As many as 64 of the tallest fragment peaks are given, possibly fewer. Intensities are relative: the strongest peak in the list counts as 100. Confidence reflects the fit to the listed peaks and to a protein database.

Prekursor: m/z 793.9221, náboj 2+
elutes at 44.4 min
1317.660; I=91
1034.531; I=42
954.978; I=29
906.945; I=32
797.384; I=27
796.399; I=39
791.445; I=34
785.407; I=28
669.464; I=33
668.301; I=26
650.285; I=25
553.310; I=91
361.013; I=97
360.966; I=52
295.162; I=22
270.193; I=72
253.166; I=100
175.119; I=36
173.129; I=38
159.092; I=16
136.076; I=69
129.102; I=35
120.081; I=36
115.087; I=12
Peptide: IRPADQDINELFR
P(correct): 0.90
Formula: C69H111N21O22
Precursor error: +5.3 ppm
Backbone bonds with an ion: 4 of 12
Taxon: Dictyostelium discoideum
Precursor neutral mass: 1585.830 Da
Order taken from the database: I1-R2, P3-D5, Q6-D7, I8-F12
Ion assignments: 175.119 y1; 791.445 y6; 1034.531 y8; 1317.660 y11; 270.193 b2; 553.310 b5; 796.399 b7; 253.166 b2-NH3; 785.407 p-NH3^2+; 120.081 imm(F)

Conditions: This sample is of Dictyostelium discoideum origin. The study identifies the PripA-TbcrA complex acting as a Rab GAP cascade during macropinosome maturation in Dictyostelium. Proteins bound to PripA-GFP were pulled down with anti-GFP beads, separated by SDS-PAGE, and each lane was cut into three slices for LC-MS/MS. Peptides were produced with trypsin as the protease. Precursors were fragmented using HCD; instrument: Q Exactive.